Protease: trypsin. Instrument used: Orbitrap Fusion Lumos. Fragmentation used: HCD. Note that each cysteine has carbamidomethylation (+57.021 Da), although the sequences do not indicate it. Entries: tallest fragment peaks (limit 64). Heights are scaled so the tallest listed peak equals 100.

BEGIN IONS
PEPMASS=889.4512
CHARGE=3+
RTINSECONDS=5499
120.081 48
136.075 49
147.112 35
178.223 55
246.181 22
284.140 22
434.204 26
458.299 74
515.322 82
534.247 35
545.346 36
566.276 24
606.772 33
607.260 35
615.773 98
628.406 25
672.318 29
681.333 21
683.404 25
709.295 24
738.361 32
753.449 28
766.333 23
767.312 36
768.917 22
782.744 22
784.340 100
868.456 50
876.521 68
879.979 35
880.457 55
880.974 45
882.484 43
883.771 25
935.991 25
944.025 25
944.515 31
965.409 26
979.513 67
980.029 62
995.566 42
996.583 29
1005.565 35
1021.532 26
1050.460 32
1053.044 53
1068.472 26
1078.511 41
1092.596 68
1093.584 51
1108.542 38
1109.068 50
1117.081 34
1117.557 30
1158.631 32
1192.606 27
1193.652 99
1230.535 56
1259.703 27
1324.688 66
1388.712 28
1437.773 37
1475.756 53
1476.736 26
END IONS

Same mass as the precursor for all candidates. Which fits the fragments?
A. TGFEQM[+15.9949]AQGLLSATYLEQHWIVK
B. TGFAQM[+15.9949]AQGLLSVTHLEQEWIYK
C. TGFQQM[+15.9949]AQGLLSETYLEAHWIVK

The peptide is TGFQQM[+15.9949]AQGLLSETYLEAHWIVK (C). Matching the b and y ions to the spectrum gives 3 for A, 2 for B and 18 for C.

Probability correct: 99%
Fragment ions: 979.51 [y17 2+] | 1053.04 [y18 2+] | 1475.76 [y12] | 136.08 [Y immonium] | 120.08 [F immonium] | 882.48 [y7] | 995.57 [y8] | 1078.51 [b10] | 1108.54 [y19-NH3 2+] | 545.35 [y4] | 147.11 [y1] | 879.98 [y15 2+] | 1117.08 [y19 2+] | 1158.63 [y9] | 753.45 [y6] | 1388.71 [y11] | 1259.70 [y10] | 965.41 [b9] | 434.20 [b4] | 883.77 [prec-NH3 3+] | 709.30 [b6] | 246.18 [y2]